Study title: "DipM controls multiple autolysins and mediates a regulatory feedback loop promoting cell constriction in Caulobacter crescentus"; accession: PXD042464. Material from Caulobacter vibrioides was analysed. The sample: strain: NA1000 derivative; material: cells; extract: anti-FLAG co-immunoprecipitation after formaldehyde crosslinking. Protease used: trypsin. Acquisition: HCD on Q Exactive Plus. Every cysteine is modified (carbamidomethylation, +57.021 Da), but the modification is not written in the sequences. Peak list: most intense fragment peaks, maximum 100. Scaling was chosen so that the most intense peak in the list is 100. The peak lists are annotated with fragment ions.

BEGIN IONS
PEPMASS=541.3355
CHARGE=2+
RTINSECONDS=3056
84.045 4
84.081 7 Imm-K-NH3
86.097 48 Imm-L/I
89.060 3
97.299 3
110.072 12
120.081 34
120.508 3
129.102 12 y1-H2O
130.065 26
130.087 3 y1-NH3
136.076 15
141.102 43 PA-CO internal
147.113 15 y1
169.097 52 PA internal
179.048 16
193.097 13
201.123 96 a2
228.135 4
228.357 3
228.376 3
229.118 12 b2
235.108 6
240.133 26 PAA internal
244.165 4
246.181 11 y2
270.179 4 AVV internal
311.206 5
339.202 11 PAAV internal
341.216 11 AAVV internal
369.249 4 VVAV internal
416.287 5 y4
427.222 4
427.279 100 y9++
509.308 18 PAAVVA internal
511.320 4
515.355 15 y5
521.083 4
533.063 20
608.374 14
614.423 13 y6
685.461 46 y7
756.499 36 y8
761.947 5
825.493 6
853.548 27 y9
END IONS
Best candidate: DLPAAVVAVVK
Confidence: very high
Mods: none
Precursor mass error: +2.0 ppm
From protein: Uncharacterized protein (CCNA_02100, A0A0H3CB36)
Taxon: Caulobacter vibrioides
Order not shown by the fragments: D1-L2, A8-V9